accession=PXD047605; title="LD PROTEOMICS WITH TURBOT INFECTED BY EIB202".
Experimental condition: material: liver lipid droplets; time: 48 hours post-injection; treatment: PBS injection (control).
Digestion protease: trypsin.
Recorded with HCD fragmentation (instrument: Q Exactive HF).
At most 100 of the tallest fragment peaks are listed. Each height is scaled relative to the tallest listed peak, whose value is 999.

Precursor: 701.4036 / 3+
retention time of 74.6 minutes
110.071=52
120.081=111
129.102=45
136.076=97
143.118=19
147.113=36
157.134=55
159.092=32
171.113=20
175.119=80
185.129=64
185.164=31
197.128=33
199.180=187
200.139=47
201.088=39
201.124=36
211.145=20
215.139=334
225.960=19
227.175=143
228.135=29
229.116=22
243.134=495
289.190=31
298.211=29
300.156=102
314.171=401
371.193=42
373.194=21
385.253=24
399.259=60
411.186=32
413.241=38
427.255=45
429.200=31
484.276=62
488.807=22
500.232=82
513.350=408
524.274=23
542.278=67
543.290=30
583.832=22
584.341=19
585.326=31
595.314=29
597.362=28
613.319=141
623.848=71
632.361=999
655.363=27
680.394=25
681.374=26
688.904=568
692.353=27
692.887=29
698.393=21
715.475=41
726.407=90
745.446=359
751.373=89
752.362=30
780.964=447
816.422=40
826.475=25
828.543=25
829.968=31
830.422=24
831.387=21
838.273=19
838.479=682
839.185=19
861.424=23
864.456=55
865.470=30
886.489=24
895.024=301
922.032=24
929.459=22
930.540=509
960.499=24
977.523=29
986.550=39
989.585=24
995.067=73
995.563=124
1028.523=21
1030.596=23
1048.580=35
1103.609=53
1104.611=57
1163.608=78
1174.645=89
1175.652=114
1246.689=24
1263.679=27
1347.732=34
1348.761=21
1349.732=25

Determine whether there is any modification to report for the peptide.
The answer is no.

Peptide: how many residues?
A total of 19 residues.

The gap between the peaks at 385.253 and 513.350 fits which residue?
Delta = 128.097; match: lysine (K) (residue mass 128.095).

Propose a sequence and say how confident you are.
LEALDAILPPSRPTDKPLR - 0.99

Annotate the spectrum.
175.119,y1 +R
385.253,y3 +PL
513.350,y4 +K
826.475,y7 +PTD
583.832,y10++ +PSR
632.361,y11++ +P
688.904,y12++ +L
745.446,y13++ +I
780.964,y14++ +A
838.479,y15++ +D
895.024,y16++ +L
930.540,y17++ +A
995.067,y18++ +E
243.134,b2 +LE
314.171,b3 +A
427.255,b4 +L
542.278,b5 +D
613.319,b6 +A
726.407,b7 +I
1246.689,y11-NH3
623.848,y11-NH3++
680.394,y12-NH3++
829.968,y15-NH3++
922.032,y17-NH3++
986.550,y18-NH3++
524.274,b5-H2O
595.314,b6-H2O
215.139,a2
399.259,a4
585.326,a6
157.134,int(AL-CO)
185.129,int(AL)
199.180,int(IL-CO)
201.088,int(EA)
201.124,int(LD-CO)
211.145,int(LP)
227.175,int(IL)
229.116,int(LD)
298.211,int(AIL)
300.156,int(ALD)
371.193,int(ALDA)
413.241,int(LDAI)
429.200,int(EALD)
995.563,y18++ isotope